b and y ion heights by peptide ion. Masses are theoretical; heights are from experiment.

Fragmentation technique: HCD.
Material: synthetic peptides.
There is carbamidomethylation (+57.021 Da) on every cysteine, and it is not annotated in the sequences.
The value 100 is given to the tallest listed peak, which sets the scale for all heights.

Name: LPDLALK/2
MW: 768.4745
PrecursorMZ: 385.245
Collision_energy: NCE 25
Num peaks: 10
147.113 5 y1+
211.144 5 b2+
260.197 3 y2+
326.171 5 b3+
328.703 100 y6++
331.234 4 y3+
444.318 9 y4+
510.292 8 b5+
559.345 20 y5+
656.398 84 y6+

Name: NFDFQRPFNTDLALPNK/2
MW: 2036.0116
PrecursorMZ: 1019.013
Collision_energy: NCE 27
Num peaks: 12
261.156 4 y2+
358.208 100 y3+
471.293 13 y4+
655.414 9 y6+
691.810 9 b11++
748.352 9 b12++
783.870 9 b13++
808.374 4 b6+
830.944 13 y14++
1382.612 13 b11+
1566.734 13 b13+
1679.818 57 b14+

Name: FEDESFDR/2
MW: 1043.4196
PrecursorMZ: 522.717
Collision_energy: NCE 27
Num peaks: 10
175.119 6 y1+
277.118 34 b2+
290.146 4 y2+
392.145 10 b3+
437.214 5 y3+
521.188 2 b4+
524.246 18 y4+
653.289 15 y5+
768.316 100 y6+
897.358 26 y7+

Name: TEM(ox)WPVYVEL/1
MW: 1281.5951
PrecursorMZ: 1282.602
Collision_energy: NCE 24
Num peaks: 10
378.133 8 b3+
523.276 2 y4+
564.212 18 b4+
661.265 7 b5+
719.397 86 y6+
760.333 36 b6+
923.397 52 b7+
1022.465 100 b8+
1052.512 11 y8+
1151.508 39 b9+

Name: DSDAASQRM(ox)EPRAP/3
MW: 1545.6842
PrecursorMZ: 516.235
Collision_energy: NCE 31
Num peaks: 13
116.071 5 y1+
203.066 26 b2+
318.093 24 b3+
389.130 6 b4+
436.724 6 y7++
440.262 30 y4+
460.167 6 b5+
500.753 4 y8++
544.269 51 y9++
579.788 87 y10++
615.306 78 y11++
672.820 100 y12++
716.340 5 y6+

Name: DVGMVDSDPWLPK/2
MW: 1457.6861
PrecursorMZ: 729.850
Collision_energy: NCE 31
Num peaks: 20
147.113 5 y1+
215.103 36 b2+
244.166 59 y2+
272.124 100 b3+
357.250 11 y3+
403.165 29 b4+
502.233 6 b5+
528.772 1 y9++
543.329 2 y4+
617.260 1 b6+
640.382 59 y5+
755.409 5 y6+
819.319 1 b8+
842.441 17 y7+
957.468 52 y8+
1056.536 45 y9+
1102.451 1 b10+
1187.577 4 y10+
1215.535 2 b11+
1244.598 25 y11+

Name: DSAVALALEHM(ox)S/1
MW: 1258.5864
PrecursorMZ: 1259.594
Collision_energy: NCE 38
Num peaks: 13
203.066 10 b2+
253.085 22 y2+
274.103 80 b3+
373.172 81 b4+
390.144 46 y3+
444.209 100 b5+
519.187 4 y4+
557.293 50 b6+
628.330 44 b7+
632.271 3 y5+
741.414 8 b8+
870.457 3 b9+
1007.516 2 b10+

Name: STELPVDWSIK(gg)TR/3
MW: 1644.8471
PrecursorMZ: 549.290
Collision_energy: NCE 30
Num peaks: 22
175.119 3 y1+
189.087 21 b2+
276.167 13 y2+
316.198 5 y4++
318.130 21 b3+
359.714 3 y5++
431.214 8 b4+
452.754 4 y6++
510.267 3 y7++
518.305 36 y3+
528.266 2 b5+
559.801 2 y8++
608.328 100 y9++
627.335 1 b6+
631.389 26 y4+
664.870 20 y10++
718.421 48 y5+
742.362 2 b7+
904.500 24 y6+
1019.527 42 y7+
1118.595 10 y8+
1215.648 9 y9+

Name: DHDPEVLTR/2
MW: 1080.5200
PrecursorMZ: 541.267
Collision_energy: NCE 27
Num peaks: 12
175.119 3 y1+
253.093 61 b2+
276.167 1 y2+
368.120 51 b3+
389.251 3 y3+
483.754 17 y8++
488.319 4 y4+
617.362 2 y5+
693.284 2 b6+
714.414 100 y6+
806.368 1 b7+
829.441 42 y7+

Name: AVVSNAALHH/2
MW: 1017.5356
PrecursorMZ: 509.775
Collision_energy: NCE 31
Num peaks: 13
156.077 15 y1+
171.113 92 b2+
270.181 18 b3+
293.136 23 y2+
375.188 19 y7++
406.220 21 y3+
424.722 49 y8++
474.257 9 y9++
477.257 34 y4+
548.294 21 y5+
662.337 22 y6+
749.369 100 y7+
848.437 90 y8+

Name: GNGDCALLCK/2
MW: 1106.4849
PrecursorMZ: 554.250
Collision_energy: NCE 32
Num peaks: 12
147.113 30 y1+
172.072 35 b2+
229.093 6 b3+
307.143 100 y2+
344.120 9 b4+
382.693 9 y6++
420.228 64 y3+
533.312 40 y4+
604.349 42 y5+
764.379 47 y6+
879.406 15 y7+
936.428 46 y8+